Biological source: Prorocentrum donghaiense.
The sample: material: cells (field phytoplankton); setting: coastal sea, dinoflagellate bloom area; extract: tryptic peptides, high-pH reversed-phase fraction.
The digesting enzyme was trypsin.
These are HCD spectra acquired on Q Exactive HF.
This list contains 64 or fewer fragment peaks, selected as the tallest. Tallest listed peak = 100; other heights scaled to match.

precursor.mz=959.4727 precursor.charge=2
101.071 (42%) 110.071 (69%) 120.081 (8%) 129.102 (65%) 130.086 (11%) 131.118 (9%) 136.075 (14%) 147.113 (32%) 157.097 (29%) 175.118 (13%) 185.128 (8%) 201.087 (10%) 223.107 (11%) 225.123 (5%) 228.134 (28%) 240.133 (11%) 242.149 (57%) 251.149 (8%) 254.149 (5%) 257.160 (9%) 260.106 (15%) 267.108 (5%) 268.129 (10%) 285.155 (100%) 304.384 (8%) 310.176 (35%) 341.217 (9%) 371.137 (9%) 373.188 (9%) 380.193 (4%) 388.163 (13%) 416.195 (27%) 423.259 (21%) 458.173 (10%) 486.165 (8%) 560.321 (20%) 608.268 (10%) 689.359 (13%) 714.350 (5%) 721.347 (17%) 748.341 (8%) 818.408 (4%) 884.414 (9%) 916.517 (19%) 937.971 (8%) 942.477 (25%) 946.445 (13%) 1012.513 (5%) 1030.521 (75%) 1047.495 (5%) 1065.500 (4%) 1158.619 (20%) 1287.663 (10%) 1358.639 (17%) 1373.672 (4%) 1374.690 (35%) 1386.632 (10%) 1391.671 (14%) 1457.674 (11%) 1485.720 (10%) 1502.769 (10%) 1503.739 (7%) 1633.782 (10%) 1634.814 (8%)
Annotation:
147.113 y1
310.176 y2
423.259 y3
560.321 y4
689.359 y5
818.408 y6
1030.521 y8
1158.619 y9
1287.663 y10
1374.690 y11
1502.769 y12
1633.782 y13
157.097 b1
285.155 b2
416.195 b3
1358.639 b11
748.341 b12^2
130.086 y1-NH3
1012.513 y8-H2O
1485.720 y12-NH3
268.129 b2-NH3
129.102 a1
257.160 a2
242.149 int. KP[+15.9949]
251.149 int. HL
260.106 int. QM
267.108 int. EH
341.217 int. KP[+15.9949]V
380.193 int. EHL
388.163 int. QMQ
608.268 int. P[+15.9949]VEEH
721.347 int. P[+15.9949]VEEHL
101.071 immonium Q
110.071 immonium H
136.075 immonium Y
Putative IDs: {"[+43.0058]-LQMQSEKP[+15.9949]VEEHLYK": 0.90}
Calculated mass: 1916.9302 Da | Explained intensity: 74% | Backbone bonds with an ion: 13 of 14 | Order not shown by the fragments: P8-V9